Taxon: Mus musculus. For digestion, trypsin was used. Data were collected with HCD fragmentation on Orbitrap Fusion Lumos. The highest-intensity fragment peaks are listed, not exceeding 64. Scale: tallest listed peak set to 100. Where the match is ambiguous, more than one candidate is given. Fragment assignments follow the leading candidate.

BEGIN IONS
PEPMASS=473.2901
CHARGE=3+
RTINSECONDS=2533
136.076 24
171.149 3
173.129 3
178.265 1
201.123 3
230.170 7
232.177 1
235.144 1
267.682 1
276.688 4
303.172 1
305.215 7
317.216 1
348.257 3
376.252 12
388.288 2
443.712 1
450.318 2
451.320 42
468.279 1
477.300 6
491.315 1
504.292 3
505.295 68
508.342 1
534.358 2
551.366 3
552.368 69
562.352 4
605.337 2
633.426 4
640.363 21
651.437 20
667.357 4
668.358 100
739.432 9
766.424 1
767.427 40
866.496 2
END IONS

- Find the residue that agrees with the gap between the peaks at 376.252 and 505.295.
  Measured gap 129.043 versus residue mass 129.043: a match to glutamate (E).

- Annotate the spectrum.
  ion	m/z
y1 +K[+304.2071]	451.320
y2 +T	552.368
y2++	276.688
y3 +V	651.437
b1 +[+304.2071]-A	376.252
b2 +E	505.295
b3 +Y	668.358
b4 +V	767.427
b5 +V	866.496
y2-H2O	534.358
y2-H2O++	267.682
y3-H2O	633.426
y3-H2O++	317.216
a1	348.257
a2	477.300
a3	640.363
a4	739.432
VT-CO internal	173.129
VT internal	201.123
imm(Y)	136.076
intact tag	305.215

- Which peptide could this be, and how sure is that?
  [+304.2071]-AEYVVTK[+304.2071] (high, 99%)

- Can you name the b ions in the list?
  b1, b2, b3, b4 and b5.

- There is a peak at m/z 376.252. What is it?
  m/z: 376.252 | Ion: b1 | Description: the first residue (A), charge 1+

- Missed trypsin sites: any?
  The peptide contains none.

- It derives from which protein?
  NADH dehydrogenase [ubiquinone] iron-sulfur protein 7, mitochondrial (Ndufs7, Q9DC70), residues 71 to 77.